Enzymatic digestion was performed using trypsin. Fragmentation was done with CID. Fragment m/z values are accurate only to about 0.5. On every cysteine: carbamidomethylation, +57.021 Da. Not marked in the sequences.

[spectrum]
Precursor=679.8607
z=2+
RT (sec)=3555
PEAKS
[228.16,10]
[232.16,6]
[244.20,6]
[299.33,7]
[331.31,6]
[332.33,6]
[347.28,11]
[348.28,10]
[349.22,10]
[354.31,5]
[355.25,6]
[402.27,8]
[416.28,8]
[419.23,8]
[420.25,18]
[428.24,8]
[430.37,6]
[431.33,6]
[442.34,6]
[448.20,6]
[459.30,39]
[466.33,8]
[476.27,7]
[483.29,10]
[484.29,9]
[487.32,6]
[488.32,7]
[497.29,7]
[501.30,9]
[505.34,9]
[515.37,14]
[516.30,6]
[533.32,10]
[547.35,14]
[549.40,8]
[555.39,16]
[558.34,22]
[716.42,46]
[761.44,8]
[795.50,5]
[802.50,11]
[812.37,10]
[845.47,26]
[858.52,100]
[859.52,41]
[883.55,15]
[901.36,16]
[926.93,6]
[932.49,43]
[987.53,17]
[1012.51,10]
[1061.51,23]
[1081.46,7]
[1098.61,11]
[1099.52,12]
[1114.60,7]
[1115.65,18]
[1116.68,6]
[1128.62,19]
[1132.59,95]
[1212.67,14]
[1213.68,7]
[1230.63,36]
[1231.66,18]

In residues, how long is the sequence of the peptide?
The peptide is 12 residues long.

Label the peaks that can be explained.
y3+ +SLK at 347.28 | y4+ +E at 476.27 | y5+ +A at 547.35 | y7+ +TL at 761.44 | y8+ +P at 858.52 | y9+ +E at 987.53 | y10+ +Q at 1115.65 | y10++ at 558.34 | y11+ +D at 1230.63 | b2+ +KD at 244.20 | b4+ +QE at 501.30 | b7+ +PTL at 812.37 | b8+ +A at 883.55 | b8++ at 442.34 | b9+ +E at 1012.51 | b10+ +S at 1099.52 | b11+ +L at 1212.67 | y4-NH3+ at 459.30 | y10-NH3+ at 1098.61 | y10-H2O++ at 549.40 | b3-H2O+ at 354.31 | b3-NH3+ at 355.25 | b4-H2O+ at 483.29 | b7-NH3+ at 795.50 | b10-H2O+ at 1081.46 | y8+ iso1 at 859.52 | y10+ iso1 at 1116.68 | y11+ iso1 at 1231.66

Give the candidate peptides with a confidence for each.
KDQEPTLAESLK
Certainty: high
Alternatives: none close

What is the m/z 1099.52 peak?
m/z 1099.52 is assigned as b10+, that is, the first 10 residues (KDQEPTLAES), charge 1+.

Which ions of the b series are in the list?
b2, b4, b7, b8, b9, b10 and b11.